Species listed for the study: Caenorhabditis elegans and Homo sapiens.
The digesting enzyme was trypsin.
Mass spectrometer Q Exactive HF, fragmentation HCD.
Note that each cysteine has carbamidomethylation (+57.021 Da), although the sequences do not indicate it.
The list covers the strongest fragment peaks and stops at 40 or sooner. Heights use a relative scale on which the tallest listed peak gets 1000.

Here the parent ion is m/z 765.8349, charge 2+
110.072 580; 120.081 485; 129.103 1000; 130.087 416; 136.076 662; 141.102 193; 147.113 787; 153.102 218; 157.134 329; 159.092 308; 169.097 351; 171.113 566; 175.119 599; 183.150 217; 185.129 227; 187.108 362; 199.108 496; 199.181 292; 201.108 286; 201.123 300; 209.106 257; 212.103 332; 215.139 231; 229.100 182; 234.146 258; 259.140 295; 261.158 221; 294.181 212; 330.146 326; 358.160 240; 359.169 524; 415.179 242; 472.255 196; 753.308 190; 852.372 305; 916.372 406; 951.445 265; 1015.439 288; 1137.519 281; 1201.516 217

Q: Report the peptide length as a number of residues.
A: Residues: 12.

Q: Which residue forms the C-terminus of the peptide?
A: Lysine [K].

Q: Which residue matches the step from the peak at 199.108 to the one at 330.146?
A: A gap of 131.038 fits methionine (M), residue mass 131.040.

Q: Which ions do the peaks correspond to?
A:
147.113 → y(1) +K
234.146 → y(2) +S
753.308 → y(6)
916.372 → y(7) +Y
1015.439 → y(8) +V
1201.516 → y(9) +W
199.108 → b(2) +TP
330.146 → b(3) +M
129.103 → y(1)-H2O
130.087 → y(1)-NH3
852.372 → y(7)-CH4SO
951.445 → y(8)-CH4SO
1137.519 → y(9)-CH4SO
171.113 → a(2)
415.179 → int(PMW)
136.076 → imm. Y
159.092 → imm. W

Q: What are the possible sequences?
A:
1. TPMWVYNM[+15.9949]EESK [0.99]

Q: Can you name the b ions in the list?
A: b2 and b3.

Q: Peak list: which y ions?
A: y1, y2, y6, y7, y8 and y9.